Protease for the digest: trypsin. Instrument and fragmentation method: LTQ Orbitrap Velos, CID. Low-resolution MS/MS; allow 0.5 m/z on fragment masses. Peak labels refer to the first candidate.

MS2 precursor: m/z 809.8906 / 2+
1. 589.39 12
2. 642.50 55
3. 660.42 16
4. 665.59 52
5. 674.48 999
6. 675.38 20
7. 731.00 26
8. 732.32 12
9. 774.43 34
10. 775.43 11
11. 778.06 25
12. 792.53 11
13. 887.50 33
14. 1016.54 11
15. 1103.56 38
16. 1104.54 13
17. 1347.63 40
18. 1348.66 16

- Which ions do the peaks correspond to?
  589.39 is y5, 660.42 is y6 +A, 774.43 is y7 +N, 887.50 is y8 +I, 1103.56 is y10 +SE, 1347.63 is y12 +PM(+15.99), 674.48 is y12++, 731.00 is y13++ +I, 732.32 is b7, 642.50 is y6-H2O, 665.59 is y12-H2O++, 775.43 is y7 iso1, 1104.54 is y10 iso1, 1348.66 is y12 iso1

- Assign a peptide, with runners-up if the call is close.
  1) TGIPM(+15.99)SEINANEAQK	99%

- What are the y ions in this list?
  y5, y6, y7, y8, y10, y12 and y13.

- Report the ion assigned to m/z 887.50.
  What appears at m/z 887.50 is y8, namely the last 8 residues (INANEAQK), charge 1+.

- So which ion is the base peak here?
  That's y12++ at m/z 674.48, in other words the last 12 residues (PMSEINANEAQK), charge 2+.